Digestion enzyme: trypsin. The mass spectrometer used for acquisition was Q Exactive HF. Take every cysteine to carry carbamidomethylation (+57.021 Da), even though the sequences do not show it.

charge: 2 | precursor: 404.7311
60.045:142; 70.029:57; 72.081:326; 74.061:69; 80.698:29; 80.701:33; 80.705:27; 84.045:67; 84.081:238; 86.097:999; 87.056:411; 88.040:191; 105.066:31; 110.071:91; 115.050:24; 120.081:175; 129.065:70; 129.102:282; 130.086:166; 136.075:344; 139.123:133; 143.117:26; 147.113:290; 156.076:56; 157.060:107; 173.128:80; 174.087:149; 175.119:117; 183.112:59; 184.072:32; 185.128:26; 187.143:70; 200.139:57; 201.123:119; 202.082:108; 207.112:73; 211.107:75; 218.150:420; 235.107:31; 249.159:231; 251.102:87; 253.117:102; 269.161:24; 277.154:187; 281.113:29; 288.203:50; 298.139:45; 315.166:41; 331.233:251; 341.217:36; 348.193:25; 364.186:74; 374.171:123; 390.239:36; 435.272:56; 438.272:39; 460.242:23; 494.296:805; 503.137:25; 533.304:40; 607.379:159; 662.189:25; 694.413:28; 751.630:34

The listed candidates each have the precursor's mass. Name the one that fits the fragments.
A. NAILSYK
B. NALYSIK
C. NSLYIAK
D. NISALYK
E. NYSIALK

NSLYIAK, option C. For the b and y ions, the match counts are 2 for A, 2 for B, 8 for C, 4 for D and 3 for E.

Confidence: 99%
What each peak is:
60.05: imm(S)
84.08: imm(K-NH3)
86.10: imm(L/I)
87.06: a1
129.10: y1-H2O
130.09: y1-NH3
136.08: imm(Y)
147.11: y1
174.09: a2
184.07: b2-H2O
185.13: IA internal
200.14: y2-H2O
201.12: y2-NH3
202.08: b2
218.15: y2
249.16: LY-CO internal
277.15: LY internal
298.14: b3-NH3
315.17: b3
331.23: y3
348.19: YIA internal
364.19: SLY internal
390.24: LYI internal
494.30: y4
607.38: y5
694.41: y6